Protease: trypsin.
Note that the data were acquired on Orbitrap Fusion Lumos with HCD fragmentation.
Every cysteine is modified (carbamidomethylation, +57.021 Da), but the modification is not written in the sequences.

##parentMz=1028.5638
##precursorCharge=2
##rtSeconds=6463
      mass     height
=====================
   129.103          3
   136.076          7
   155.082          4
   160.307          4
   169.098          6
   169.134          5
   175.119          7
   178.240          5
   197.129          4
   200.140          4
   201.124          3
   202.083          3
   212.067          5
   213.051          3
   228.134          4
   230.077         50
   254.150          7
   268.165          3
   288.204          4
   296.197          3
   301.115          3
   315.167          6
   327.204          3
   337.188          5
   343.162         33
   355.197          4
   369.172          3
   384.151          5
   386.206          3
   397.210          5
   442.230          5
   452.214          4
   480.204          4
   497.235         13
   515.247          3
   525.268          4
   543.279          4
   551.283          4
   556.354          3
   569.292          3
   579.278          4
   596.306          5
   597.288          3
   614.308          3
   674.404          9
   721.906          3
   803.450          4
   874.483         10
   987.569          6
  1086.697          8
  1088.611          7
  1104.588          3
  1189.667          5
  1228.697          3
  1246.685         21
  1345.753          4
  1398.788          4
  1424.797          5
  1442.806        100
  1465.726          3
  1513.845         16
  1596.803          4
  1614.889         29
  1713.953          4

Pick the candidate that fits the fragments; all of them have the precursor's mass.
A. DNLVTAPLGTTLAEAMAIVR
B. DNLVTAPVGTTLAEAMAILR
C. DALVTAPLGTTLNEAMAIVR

B.

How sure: 99%
Fragment assignments: 175.119 = y1 +R, 288.204 = y2 +L, 674.404 = y6, 803.450 = y7 +E, 874.483 = y8 +A, 987.569 = y9 +L, 1088.611 = y10 +T, 1189.667 = y11 +T, 1246.685 = y12 +G, 1345.753 = y13 +V, 1442.806 = y14 +P, 721.906 = y14²⁺, 1513.845 = y15 +A, 1614.889 = y16 +T, 1713.953 = y17 +V, 230.077 = b2 +DN, 343.162 = b3 +L, 442.230 = b4 +V, 543.279 = b5 +T, 1424.797 = y14-H2O, 212.067 = b2-H2O, 213.051 = b2-NH3, 525.268 = b5-H2O, 596.306 = b6-H2O, 597.288 = b6-NH3, 202.083 = a2, 315.167 = a3, 169.098 = int(AP), 169.134 = int(PV-CO), 197.129 = int(PV), 200.140 = int(NL-CO), 201.124 = int(VT), 228.134 = int(NL), 254.150 = int(PVG), 268.165 = int(APV), 327.204 = int(NLV), 355.197 = int(PVGT)